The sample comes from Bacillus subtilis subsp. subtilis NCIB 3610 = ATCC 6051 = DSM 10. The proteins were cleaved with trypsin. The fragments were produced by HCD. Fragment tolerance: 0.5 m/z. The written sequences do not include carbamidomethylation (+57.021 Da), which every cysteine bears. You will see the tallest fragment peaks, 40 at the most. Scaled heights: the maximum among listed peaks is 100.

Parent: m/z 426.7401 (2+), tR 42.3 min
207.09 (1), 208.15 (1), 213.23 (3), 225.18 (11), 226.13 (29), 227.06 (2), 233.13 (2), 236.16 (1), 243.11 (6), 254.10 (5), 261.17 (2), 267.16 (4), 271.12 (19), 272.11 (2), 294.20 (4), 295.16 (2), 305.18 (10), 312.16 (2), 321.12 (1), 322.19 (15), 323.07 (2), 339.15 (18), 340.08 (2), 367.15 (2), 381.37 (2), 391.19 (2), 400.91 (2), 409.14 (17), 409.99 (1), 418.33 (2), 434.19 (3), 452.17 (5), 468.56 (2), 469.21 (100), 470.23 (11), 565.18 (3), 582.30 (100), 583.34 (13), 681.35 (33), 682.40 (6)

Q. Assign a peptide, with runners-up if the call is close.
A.
1. GNVLFFR - near certain, 99%

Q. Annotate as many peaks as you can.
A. a3 = 243.11, b3-NH3 = 254.10, b3 = 271.12, y2-NH3 = 305.18, y2 = 322.19, b4-NH3 = 367.15, y3-NH3 = 452.17, y3 = 469.21, y3 iso1 = 470.23, y4-NH3 = 565.18, y4 = 582.30, y4 iso1 = 583.34, y5 = 681.35, y5 iso1 = 682.40

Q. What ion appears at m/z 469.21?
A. For m/z 469.21, the assignment is y3: the last 3 residues (FFR), charge 1+.

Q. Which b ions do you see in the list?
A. b3.

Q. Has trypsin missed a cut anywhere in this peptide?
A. Missed cleavages: none.